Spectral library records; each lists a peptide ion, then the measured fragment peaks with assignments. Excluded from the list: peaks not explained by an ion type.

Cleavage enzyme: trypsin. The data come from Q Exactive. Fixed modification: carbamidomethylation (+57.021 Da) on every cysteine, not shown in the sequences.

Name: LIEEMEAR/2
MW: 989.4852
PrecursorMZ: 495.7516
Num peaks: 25
102.06 13 E immonium
104.05 10 M immonium
112.09 6 R-17 immonium
158.09 11 y1-17
175.12 35 y1
199.18 75 a2
215.14 7 IE-28 internal
227.18 9 b2
229.13 6 y2-17
231.10 4 EE-28 internal
233.09 3 EM-28 internal
241.08 6 EE-18 internal
243.13 4 IE internal
246.16 39 y2
259.09 15 EE internal
261.09 10 EM internal
372.12 8 EEM-18 internal
375.20 5 y3
390.13 5 EEM internal
506.24 21 y4
617.27 3 y5-18
635.28 25 y5
746.31 15 y6-18
764.33 100 y6
877.41 16 y7
Chance of being right: 0.99

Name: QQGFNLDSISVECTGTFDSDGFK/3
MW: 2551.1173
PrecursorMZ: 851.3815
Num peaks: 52
101.07 19 a1
102.06 18 E immonium
120.08 85 F immonium
129.10 34 y1-18
130.09 12 y1-17
133.04 25 C(cam) immonium
147.11 31 y1
159.08 7 TG internal
159.11 41 SV-28 internal
173.13 23 SI-28 internal
177.10 22 GF-28 internal
183.11 9 SI-18 internal
187.11 44 SV internal
201.12 18 SI internal
205.10 5 GF internal
228.13 12 NL internal
229.12 23 LD internal
239.12 8 b2-18
240.10 29 b2-17
257.12 22 b2
272.07 9 EC-18 internal
290.08 9 EC internal
294.18 12 y2
296.14 5 b3-18
297.12 33 b3-17
298.14 12 LDS-18 internal
316.15 18 LDS internal
343.16 8 NLD internal
351.20 88 y3
443.20 6 b4-18
444.19 14 b4-17
448.22 5 y4-18
461.21 6 b4
466.23 29 y4
553.26 85 y5
557.25 12 b5-18
558.23 38 b5-17
575.26 20 b5
668.29 50 y6
670.33 8 b6-18
671.32 58 b6-17
785.35 21 b7-18
803.36 16 b7
815.35 48 y7
872.38 14 b8-18
890.40 34 b8
916.40 14 y8
973.43 100 y9
1056.47 10 y10-18
1072.49 17 b10-18
1074.47 73 y10
1234.49 33 y11
Chance of being right: 0.99

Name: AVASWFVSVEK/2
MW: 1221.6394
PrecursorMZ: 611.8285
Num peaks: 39
102.06 2 E immonium
120.08 15 F immonium
129.10 17 y1-18
130.09 9 y1-17
131.08 2 AS-28 internal
143.12 100 a2
147.11 14 y1
159.08 5 AS internal
159.09 29 W immonium
159.11 3 VS-28 internal
171.11 65 b2
187.11 6 VS internal
201.12 1 VE-28 internal
219.15 2 FV-28 internal
229.12 2 VE internal
242.15 8 b3
246.12 5 SW-28 internal
247.14 2 FV internal
256.11 2 SW-18 internal
258.15 15 y2-18
274.12 12 SW internal
276.16 12 y2
306.16 3 WF-28 internal
311.17 2 b4-18
327.14 16 ASW-18 internal
329.18 1 b4
334.15 5 WF internal
345.15 6 ASW internal
375.22 7 y3
421.19 7 SWF internal
439.23 4 y7-17^2+
462.26 36 y4
492.22 4 ASWF internal
520.26 2 SWFV internal
561.32 17 y5
708.39 25 y6
894.47 10 y7
981.51 9 y8
1052.54 11 y9
Chance of being right: 0.99

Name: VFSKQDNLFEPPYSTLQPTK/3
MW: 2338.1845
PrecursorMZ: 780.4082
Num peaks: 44
101.07 5 Q immonium
102.06 10 E immonium
120.08 70 F immonium
129.10 23 y1-18
130.09 10 y1-17
136.08 100 Y immonium
147.11 15 y1
171.11 5 PT-28 internal
181.10 5 PT-18 internal
195.11 2 PP internal
199.11 9 PT internal
209.09 3 EP-18 internal
216.13 7 SK internal
219.15 14 a2
227.10 7 EP internal
230.08 8 DN internal
230.15 3 y2-18
233.13 11 PY-28 internal
235.11 4 FS internal
242.15 2 LQ internal
244.09 2 QD internal
247.14 5 b2
248.16 14 y2
249.12 2 FE-28 internal
251.10 3 YS internal
261.12 5 PY internal
277.12 6 FE internal
330.15 3 PYS-18 internal
345.22 26 y3
348.16 3 PYS internal
353.18 19 b6^2+
358.18 7 PPY internal
445.21 3 PPYS internal
449.21 2 PYST internal
456.25 4 y4-17
546.26 3 PPYST internal
562.29 2 PYSTL internal
659.35 4 PPYSTL internal
774.44 3 y7
819.39 2 b7
932.47 4 b8
937.49 3 y8
1034.56 31 y9
1131.61 64 y10
Chance of being right: 0.99

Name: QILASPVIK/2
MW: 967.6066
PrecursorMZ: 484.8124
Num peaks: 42
101.07 11 a1
101.11 1 K immonium
129.10 41 y1-18
130.09 35 y1-17
141.07 3 AS-18 internal
147.11 43 y1
157.10 5 SP-28 internal
157.13 9 LA-28 internal
159.08 2 AS internal
169.13 36 PV-28 internal
185.09 8 SP internal
185.13 9 LA internal
197.13 100 PV internal
199.18 2 IL-28 internal
214.16 56 a2
224.14 21 b2-18
225.12 6 b2-17
227.18 2 IL internal
238.12 9 ASP-18 internal
242.15 6 b2
242.19 6 y2-18
256.13 7 ASP internal
260.20 46 y2
266.15 7 SPV-18 internal
272.16 5 LAS internal
284.16 27 SPV internal
310.21 16 PVI internal
337.22 10 b3-18
338.21 10 b3-17
355.20 16 ASPV internal
359.27 4 y3
397.25 8 SPVI internal
408.26 11 b4-18
456.32 46 y4
495.29 27 b5-18
525.34 4 y5-18
543.35 30 y5
592.35 4 b6-18
596.38 5 y6-18
614.39 36 y6
691.42 17 b7-18
727.47 32 y7
Chance of being right: 0.99